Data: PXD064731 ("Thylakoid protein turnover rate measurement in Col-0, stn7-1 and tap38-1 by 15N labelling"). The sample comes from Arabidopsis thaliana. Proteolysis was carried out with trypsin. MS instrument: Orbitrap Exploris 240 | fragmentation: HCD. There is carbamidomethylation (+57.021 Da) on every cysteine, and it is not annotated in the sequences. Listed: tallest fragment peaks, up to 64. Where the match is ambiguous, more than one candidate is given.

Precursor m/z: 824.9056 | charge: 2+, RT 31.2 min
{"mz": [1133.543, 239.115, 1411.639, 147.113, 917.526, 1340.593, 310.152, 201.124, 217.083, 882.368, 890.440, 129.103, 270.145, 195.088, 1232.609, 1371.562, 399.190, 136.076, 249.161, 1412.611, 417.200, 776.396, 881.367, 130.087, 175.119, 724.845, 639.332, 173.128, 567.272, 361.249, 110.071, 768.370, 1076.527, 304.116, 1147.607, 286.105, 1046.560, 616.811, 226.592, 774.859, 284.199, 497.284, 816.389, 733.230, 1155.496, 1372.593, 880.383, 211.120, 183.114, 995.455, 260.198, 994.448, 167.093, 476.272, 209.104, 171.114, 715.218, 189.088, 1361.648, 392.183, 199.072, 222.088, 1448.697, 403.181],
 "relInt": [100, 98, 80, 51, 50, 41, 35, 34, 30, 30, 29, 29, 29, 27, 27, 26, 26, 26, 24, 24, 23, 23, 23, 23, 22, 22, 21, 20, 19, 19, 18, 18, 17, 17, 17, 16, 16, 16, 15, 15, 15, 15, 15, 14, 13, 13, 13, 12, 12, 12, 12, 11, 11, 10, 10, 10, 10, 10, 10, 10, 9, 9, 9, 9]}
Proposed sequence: LSSEVGWNHYDTIK
Conf.: near certain
Alternatives: none
Formula: C74H109N19O24
Theoretical neutral mass: 1647.7893 Da
Mass error: +4.5 ppm
Bond coverage: 13 of 13
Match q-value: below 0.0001
Peak annotations: y9 = 1133.543 | y1 = 147.113 | b2 = 201.124 | internal SE = 217.083 | y7 = 890.440 | y1-H2O = 129.103 | b3-H2O = 270.145 | y10 = 1232.609 | b4-H2O = 399.190 | imm. Y = 136.076 | b4 = 417.200 | y6 = 776.396 | y1-NH3 = 130.087 | y12^2 = 724.845 | y5 = 639.332 | a2 = 173.128 | y9^2 = 567.272 | y3 = 361.249 | imm. H = 110.071 | y13^2 = 768.370 | y8 = 1076.527 | internal SSE = 304.116 | internal SSE-H2O = 286.105 | y10^2 = 616.811 | precursor-NH3^2 = 816.389 | b12-NH3 = 1372.593 | b2-H2O = 183.114 | y2 = 260.198 | y4 = 476.272 | internal SE-CO = 189.088 | y11 = 1361.648 | internal SE-H2O = 199.072 | y12 = 1448.697 | internal SSEV = 403.181